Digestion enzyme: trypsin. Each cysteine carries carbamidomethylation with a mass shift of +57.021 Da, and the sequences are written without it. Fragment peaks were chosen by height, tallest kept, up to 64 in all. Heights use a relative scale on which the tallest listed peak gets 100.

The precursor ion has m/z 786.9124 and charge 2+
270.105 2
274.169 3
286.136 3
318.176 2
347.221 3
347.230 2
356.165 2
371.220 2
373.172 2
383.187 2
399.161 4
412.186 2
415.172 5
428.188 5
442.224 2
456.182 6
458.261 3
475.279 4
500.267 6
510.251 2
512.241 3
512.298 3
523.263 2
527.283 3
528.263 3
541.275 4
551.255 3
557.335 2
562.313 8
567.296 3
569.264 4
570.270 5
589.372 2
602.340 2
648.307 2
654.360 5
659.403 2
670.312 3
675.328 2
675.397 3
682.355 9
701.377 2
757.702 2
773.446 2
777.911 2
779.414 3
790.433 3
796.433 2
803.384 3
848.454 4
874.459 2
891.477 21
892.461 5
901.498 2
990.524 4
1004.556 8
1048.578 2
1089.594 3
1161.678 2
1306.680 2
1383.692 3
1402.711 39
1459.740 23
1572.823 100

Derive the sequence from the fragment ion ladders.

Precursor (2+) at m/z 786.9124: neutral mass 1571.810 Da.

Here is the y series, read from the C-terminus and starting from water plus a proton (19.018):
y ion 347.230: +328.212 = a stretch that the mass alone does not identify
y ion 475.279: +128.049 = Q
y ion 562.313: +87.034 = S
y ion 675.397: +113.084 = L/I
y ion 790.433: +115.036 = D
y ion 891.477: +101.044 = T
y ion 1004.556: +113.079 = L/I
y ion 1402.711: +398.155 = a stretch that the mass alone does not identify
y ion 1459.740: +57.029 = G
Interval from the last y ion to the full peptide (MH+): 113.08 = L/I

Here is the b series, read from the N-terminus and starting from a proton (1.007):
b ion 383.187: +382.180 = a stretch that the mass alone does not identify
b ion 569.264: +186.077 = W
b ion 682.355: +113.091 = L/I

Joining the ladders at b 383.187 and y 1402.711: 212.07 = maybe D + P; order not shown

These singly charged ions give only part of the sequence: LG(212.07 Da)WLTDLSQ(328.212 Da). Leu and Ile weigh the same, so both are written L.

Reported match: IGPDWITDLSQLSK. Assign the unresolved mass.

PD accounts for the 212.07 gap (calc. 212.080).
LSK accounts for the 328.212 gap (calc. 328.211).
Its calculated mass is 1571.820 Da, and the precursor gives 1571.810.

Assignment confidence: 0.99
Fragment annotation: y3 at 347.230; y4 at 475.279; y5 at 562.313; y6 at 675.397; y7 at 790.433; y8 at 891.477; y9 at 1004.556; y12 at 1402.711; y13 at 1459.740; b4 at 383.187; b5 at 569.264; b6 at 682.355; y4-NH3 at 458.261; y8-NH3 at 874.459; b5-H2O at 551.255; a5 at 541.275; a6 at 654.360; precursor-H2O^2+ at 777.911; precursor at 1572.823; int. GPD at 270.105; int. PDW at 399.161; int. GPDW at 456.182